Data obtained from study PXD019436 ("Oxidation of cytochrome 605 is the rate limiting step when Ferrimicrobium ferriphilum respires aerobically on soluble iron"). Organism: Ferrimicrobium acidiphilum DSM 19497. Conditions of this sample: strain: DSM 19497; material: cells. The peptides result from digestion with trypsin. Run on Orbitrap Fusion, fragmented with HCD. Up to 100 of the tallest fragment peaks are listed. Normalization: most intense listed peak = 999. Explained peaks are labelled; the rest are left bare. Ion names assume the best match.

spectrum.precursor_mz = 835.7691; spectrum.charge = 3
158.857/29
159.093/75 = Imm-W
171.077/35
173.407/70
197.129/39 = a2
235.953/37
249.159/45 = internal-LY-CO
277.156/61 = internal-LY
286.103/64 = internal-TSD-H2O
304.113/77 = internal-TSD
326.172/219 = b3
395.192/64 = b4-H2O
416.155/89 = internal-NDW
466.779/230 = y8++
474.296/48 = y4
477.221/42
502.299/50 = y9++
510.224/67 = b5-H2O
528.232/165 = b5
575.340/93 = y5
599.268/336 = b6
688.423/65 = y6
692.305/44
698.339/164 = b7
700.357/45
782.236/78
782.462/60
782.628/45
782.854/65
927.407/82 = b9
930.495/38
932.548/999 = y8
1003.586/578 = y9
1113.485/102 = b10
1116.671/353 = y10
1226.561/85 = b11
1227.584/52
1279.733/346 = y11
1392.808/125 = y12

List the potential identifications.
(pyro)-QITSDAVNDWLYIAPFITVIDK
Chance of being right: 0.99

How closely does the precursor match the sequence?
Taking 835.7686 as the calculated m/z, the error equals +0.6 ppm.

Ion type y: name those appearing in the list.
y4, y5, y6, y8, y9, y10, y11 and y12.

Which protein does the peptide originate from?
Heme-binding protein A (hbpA, A0A0D8FTQ9), residues 468 to 489.

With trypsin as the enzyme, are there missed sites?
None.